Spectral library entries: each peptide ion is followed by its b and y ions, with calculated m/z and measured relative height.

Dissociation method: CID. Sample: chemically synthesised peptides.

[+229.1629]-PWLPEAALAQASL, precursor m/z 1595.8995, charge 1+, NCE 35
513.30 31 <b2+>; 626.39 97 <b3+>
723.44 3 <b4+>; 852.48 44 <b5+>
923.52 56 <b6+>; 970.52 14 <y10+>
994.56 91 <b7+>; 1083.60 3 <y11+>
1107.64 99 <b8+>; 1178.68 95 <b9+>
1306.74 100 <b10+>; 1377.77 79 <b11+>
1464.80 45 <b12+>

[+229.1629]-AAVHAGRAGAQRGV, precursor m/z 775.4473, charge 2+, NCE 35
301.21 12 <b1+>; 331.21 5 <y3+>
372.24 21 <b2+>; 407.74 5 <y8++>
459.27 10 <y4+>; 471.31 40 <b3+>
471.77 17 <y10++>; 482.29 10 <b8++>
510.80 10 <b9++>; 587.33 5 <y6+>
589.83 7 <y12++>; 608.37 33 <b4+>
610.35 21 <b11++>; 625.35 17 <y13++>
658.36 38 <y7+>; 679.41 52 <b5+>
688.40 98 <b12++>; 716.91 100 <b13++>
736.43 40 <b6+>; 871.49 7 <y9+>
892.53 10 <b7+>; 942.52 12 <y10+>
963.57 10 <b8+>; 1079.58 7 <y11+>
1091.63 5 <b10+>; 1249.69 5 <y13+>
1375.79 19 <b12+>

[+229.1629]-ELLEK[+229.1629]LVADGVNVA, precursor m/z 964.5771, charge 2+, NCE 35
359.21 1 <b1+>; 472.30 2 <b2+>
574.28 2 <y6+>; 585.38 4 <b3+>
642.42 10 <b7++>; 645.32 3 <y7+>
677.94 12 <b8++>; 714.42 3 <b4+>
728.93 4 <y12++>; 735.45 100 <b9++>
744.39 2 <y8+>; 763.96 10 <b10++>
785.47 2 <y13++>; 813.50 17 <b11++>
857.47 4 <y9+>; 870.52 15 <b12++>
920.05 64 <b13++>; 1071.68 2 <b5+>
1184.77 6 <b6+>; 1214.73 2 <y10+>
1283.83 11 <b7+>; 1343.77 2 <y11+>
1354.87 10 <b8+>; 1469.90 2 <b9+>

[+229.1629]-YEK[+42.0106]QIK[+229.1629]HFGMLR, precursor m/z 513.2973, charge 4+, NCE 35
175.12 5 <y1+>; 288.20 2 <y2+>
312.17 2 <y5++>; 346.69 24 <b3++>
373.22 4 <y7+++>; 380.70 14 <y6++>
393.23 7 <b1+>; 410.72 8 <b4++>
410.92 6 <y8+++>; 419.24 6 <y3+>
430.93 3 <b6+++>; 453.60 5 <y9+++>
467.27 78 <b5++>; 476.26 91 <y4+>
522.28 17 <b2+>; 525.64 13 <b8+++>
544.65 17 <b9+++>; 553.32 5 <y11+++>
559.33 63 <y7++>; 588.33 26 <b10+++>
615.87 40 <y8++>; 623.33 59 <y5+>
626.02 33 <b11+++>; 645.89 100 <b6++>
679.90 13 <y9++>; 692.38 22 <b3+>
714.42 14 <b7++>; 760.39 33 <y6+>
764.95 3 <y10++>; 820.44 23 <b4+>
829.47 3 <y11++>; 933.52 4 <b5+>

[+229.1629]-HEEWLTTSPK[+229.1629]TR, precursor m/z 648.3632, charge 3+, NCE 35
248.64 3 <b2++>; 313.16 5 <b3++>
365.74 9 <y4++>; 367.23 14 <b1+>
406.20 27 <b4++>; 409.26 8 <y5++>
459.78 9 <y6++>; 462.74 19 <b5++>
496.27 16 <b2+>; 510.31 14 <y7++>
513.27 8 <b6++>; 563.79 5 <b7++>
566.85 16 <y8++>; 607.31 6 <b8++>
625.31 50 <b3+>; 633.42 100 <y3+>
659.89 23 <y9++>; 724.41 38 <y10++>
730.48 23 <y4+>; 788.93 50 <y11++>
811.39 20 <b4+>; 817.51 11 <y5+>
834.46 6 <b10++>; 884.99 28 <b11++>
918.56 11 <y6+>; 924.48 14 <b5+>
1019.60 16 <y7+>; 1025.53 5 <b6+>
1126.57 2 <b7+>; 1132.69 5 <y8+>
1318.77 3 <y9+>

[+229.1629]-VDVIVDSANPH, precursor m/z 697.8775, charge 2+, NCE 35
253.13 28 <y2+>; 329.24 4 <b1+>
367.17 3 <y3+>; 370.17 1 <y7++>
438.21 1 <y4+>; 444.27 20 <b2+>
525.24 40 <y5+>; 533.76 2 <y10++>
543.33 12 <b3+>; 640.27 7 <y6+>
656.42 28 <b4+>; 739.34 4 <y7+>
755.49 21 <b5+>; 852.42 4 <y8+>
870.51 79 <b6+>; 951.49 9 <y9+>
957.55 9 <b7+>; 1028.58 16 <b8+>
1066.52 4 <y10+>; 1142.63 100 <b9+>
1239.68 2 <b10+>

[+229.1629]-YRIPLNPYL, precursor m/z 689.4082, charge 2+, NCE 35
295.17 9 <y2+>; 380.24 2 <b4++>
392.22 24 <y3+>; 393.23 7 <b1+>
436.78 7 <b5++>; 493.80 44 <b6++>
506.26 6 <y4+>; 542.33 67 <b7++>
549.33 15 <b2+>; 619.34 2 <y5+>
623.86 100 <b8++>; 662.42 47 <b3+>
716.40 8 <y6+>; 759.47 1 <b4+>
829.48 4 <y7+>; 872.56 17 <b5+>
985.58 8 <y8+>; 986.60 76 <b6+>
1246.71 1 <b8+>

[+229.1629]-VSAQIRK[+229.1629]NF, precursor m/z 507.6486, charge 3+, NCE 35
329.24 19 <b1+>; 397.25 6 <y4++>
416.27 12 <b2+>; 442.78 31 <b6++>
487.31 56 <b3+>; 553.34 12 <y7++>
596.85 100 <y8++>; 615.37 56 <b4+>
637.39 50 <y3+>; 728.45 12 <b5+>

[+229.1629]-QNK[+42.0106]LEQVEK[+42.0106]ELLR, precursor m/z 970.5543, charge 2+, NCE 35
358.23 25 <b1+>; 401.29 32 <y3+>
415.24 2 <y6++>; 472.27 30 <b2+>
506.78 11 <b6++>; 528.81 6 <y8++>
530.33 30 <y4+>; 556.32 13 <b7++>
593.33 3 <y9++>; 620.84 3 <b8++>
642.38 65 <b3+>; 649.87 1 <y10++>
700.44 100 <y5+>; 705.89 5 <b9++>
734.92 8 <y11++>; 755.46 80 <b4+>
770.41 16 <b10++>; 791.94 7 <y12++>
826.96 14 <b11++>; 829.48 61 <y6+>
883.50 14 <b12++>; 884.50 93 <b5+>
928.55 65 <y7+>; 1012.56 55 <b6+>
1056.60 64 <y8+>; 1111.63 49 <b7+>
1185.65 53 <y9+>; 1240.67 63 <b8+>
1298.73 55 <y10+>; 1410.78 17 <b9+>
1468.84 19 <y11+>; 1539.82 19 <b10+>
1582.88 59 <y12+>; 1652.91 10 <b11+>
1765.99 23 <b12+>